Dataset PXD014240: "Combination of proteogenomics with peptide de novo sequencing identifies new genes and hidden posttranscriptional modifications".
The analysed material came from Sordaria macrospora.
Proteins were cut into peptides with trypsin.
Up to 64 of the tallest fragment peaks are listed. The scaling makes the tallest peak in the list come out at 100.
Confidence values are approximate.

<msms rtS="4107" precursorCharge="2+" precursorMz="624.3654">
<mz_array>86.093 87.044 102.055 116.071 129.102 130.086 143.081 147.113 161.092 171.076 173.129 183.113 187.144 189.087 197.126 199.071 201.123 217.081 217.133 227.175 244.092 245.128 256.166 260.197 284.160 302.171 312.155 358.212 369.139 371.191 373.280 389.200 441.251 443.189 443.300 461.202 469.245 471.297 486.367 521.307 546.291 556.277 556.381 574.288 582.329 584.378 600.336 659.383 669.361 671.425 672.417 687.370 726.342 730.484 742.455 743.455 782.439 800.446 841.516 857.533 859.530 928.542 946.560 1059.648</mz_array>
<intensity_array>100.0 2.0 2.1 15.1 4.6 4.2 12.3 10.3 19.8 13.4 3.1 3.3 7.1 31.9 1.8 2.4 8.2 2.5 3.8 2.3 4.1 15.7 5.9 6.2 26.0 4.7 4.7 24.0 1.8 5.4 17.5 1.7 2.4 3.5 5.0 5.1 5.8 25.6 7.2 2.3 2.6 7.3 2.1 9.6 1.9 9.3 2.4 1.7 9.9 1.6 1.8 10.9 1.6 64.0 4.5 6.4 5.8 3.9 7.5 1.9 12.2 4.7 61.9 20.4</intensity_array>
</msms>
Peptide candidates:
- STISEPFILIK (99%)
Modifications: none
Elemental formula: C59H98N12O17
Mass error: -0.8 ppm
Matched intensity: 63%
Bond coverage: 8 of 10
Protein match: Uncharacterized protein (SMACR_01511, A0A8S8ZJU7)
Protein positions: 490-500
Taxon: Sordaria macrospora
Fragment assignments: imm(E) (102.055) | y1-H2O (129.102) | y1-NH3 (130.086) | y1 (147.113) | a2 (161.092) | b2-H2O (171.076) | internal IS-CO (173.129) | internal IS-H2O (183.113) | b2 (189.087) | internal SE-H2O (199.071) | internal IS (201.123) | internal SE (217.081) | internal PF-CO (217.133) | internal IL (227.175) | internal PF (245.128) | y2 (260.197) | b3-H2O (284.160) | b3 (302.171) | internal PFI (358.212) | b4-H2O (371.191) | y3 (373.280) | b4 (389.200) | internal SEPF (461.202) | internal PFIL (471.297) | y4 (486.367) | internal PFILI (584.378) | y6 (730.484) | y7-H2O (841.516) | y7 (859.530) | y8-H2O (928.542) | y8 (946.560) | y9 (1059.648)